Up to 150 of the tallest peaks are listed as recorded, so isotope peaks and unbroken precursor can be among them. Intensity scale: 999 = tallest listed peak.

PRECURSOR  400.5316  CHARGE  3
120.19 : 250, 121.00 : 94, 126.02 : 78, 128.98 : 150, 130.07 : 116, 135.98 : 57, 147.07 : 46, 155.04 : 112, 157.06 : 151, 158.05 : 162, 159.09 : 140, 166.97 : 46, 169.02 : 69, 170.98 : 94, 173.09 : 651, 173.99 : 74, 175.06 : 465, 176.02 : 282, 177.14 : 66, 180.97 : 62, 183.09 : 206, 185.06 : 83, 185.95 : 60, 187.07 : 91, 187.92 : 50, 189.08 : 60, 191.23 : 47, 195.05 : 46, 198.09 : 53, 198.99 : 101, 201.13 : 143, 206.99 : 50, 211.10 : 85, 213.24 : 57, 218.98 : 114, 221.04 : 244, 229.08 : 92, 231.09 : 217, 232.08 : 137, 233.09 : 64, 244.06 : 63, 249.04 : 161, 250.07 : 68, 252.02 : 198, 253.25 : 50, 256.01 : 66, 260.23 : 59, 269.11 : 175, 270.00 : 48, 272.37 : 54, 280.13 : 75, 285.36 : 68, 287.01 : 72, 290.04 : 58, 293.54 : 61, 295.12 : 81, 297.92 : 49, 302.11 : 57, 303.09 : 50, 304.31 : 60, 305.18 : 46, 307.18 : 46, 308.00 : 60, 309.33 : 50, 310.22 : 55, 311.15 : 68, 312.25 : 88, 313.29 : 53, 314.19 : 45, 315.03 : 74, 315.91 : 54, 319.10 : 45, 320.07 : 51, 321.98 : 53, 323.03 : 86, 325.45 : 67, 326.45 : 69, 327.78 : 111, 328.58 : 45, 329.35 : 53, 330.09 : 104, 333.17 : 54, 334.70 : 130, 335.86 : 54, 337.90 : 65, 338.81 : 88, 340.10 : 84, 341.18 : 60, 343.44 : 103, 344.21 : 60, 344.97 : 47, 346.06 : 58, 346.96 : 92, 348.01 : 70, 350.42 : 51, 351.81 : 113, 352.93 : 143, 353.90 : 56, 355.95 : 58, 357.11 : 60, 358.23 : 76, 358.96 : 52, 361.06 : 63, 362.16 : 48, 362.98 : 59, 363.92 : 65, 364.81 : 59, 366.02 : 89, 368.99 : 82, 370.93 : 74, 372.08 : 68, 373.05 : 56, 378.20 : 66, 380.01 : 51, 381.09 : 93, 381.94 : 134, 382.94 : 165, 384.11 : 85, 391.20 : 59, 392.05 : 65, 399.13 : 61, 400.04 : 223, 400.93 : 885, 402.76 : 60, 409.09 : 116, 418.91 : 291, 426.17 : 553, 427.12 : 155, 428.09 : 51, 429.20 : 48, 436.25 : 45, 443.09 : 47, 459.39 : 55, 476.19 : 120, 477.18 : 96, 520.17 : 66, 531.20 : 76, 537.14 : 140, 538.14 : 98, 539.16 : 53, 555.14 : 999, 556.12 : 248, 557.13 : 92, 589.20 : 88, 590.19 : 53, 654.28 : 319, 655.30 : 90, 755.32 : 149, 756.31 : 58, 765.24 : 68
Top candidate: [Dehydrated]-ESVFTVEGGHR
Match probability: 99%
PTMs: dehydration on the N-terminus | Mass error: -0.1 ppm | Share of listed intensity explained: 21% | Bond coverage: 7 of 10 | Organism: Mus musculus | Neutral mass: 1198.573 Da | Order not fixed by the main ion series: E1-S2, V3-F4
Peaks accounted for: y1 (175.06), y2 (312.25), y4 (426.17), y5 (555.14), y6 (654.28), y6(2+) (327.78), y7 (755.32), b2 (198.99), y1-NH3 (158.05), y2-NH3 (295.12), y1-H2O or y2(2+) (157.06), y5 M+1 (556.12), y6 M+1 (655.30)

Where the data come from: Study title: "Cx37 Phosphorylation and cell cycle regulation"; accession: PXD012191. Sample: Mus musculus. Recorded for this sample: strain: iRin37-WT (rat insulinoma cell line); material: cells, immunoprecipitated Cx37 gel band; genotype: doxycycline-inducible wild type Cx37; time: 24 h doxycycline induction; extract: Cx37 immunoprecipitation, in-gel trypsin digest. Measurements were performed with Orbitrap Fusion Lumos as the instrument. MS2 resolution: low (0.5 m/z tolerance).